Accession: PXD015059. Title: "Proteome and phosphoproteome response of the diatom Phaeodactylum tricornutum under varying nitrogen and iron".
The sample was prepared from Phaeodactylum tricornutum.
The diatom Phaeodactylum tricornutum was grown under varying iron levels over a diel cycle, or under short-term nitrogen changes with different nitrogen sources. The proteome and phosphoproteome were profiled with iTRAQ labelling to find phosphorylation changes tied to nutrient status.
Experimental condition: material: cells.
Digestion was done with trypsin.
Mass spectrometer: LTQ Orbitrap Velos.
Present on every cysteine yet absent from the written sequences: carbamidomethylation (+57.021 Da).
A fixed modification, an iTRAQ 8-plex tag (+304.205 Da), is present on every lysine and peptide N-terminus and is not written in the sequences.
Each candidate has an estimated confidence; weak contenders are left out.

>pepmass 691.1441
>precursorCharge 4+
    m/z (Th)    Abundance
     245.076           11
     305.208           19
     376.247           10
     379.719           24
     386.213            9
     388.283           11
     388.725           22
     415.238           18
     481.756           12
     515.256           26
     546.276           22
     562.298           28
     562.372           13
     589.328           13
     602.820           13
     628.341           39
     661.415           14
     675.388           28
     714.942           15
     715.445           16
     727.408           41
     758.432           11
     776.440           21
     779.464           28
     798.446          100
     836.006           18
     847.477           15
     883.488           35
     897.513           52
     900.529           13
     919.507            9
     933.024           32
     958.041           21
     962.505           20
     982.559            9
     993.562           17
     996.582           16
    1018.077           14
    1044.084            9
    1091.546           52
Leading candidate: AGELTADEIEKVVAVIQ[+0.9840]NPR
P(correct): 98%
Elemental formula: C107[13C]14H205N31[15N]2O39; Calculated monoisotopic mass: 2760.5483 Da; Share of listed intensity explained: 77%; Bond coverage: 15 of 19; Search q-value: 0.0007; From protein: 40S ribosomal protein S18 (PHATRDRAFT_30486, B7GB86); Residues: 58-77
Fragment annotation: 245.076: internal DE, 376.247: b_1, 386.213: y_3, 515.256: y_4, 628.341: y_5, 661.415: internal EKV, 675.388: b_4, 714.942: y_10²⁺, 715.445: y_10²⁺ 13C, 727.408: y_6, 758.432: b_5-H2O, 776.440: b_5, 779.464: y_11²⁺, 798.446: y_7, 836.006: y_12²⁺, 847.477: b_6, 883.488: b_11²⁺, 897.513: y_8, 900.529: y_13²⁺, 933.024: b_12²⁺, 958.041: y_14²⁺, 962.505: b_7, 982.559: b_13²⁺, 993.562: y_15²⁺, 996.582: y_9, 1018.077: b_14²⁺, 1044.084: y_16²⁺, 1091.546: b_8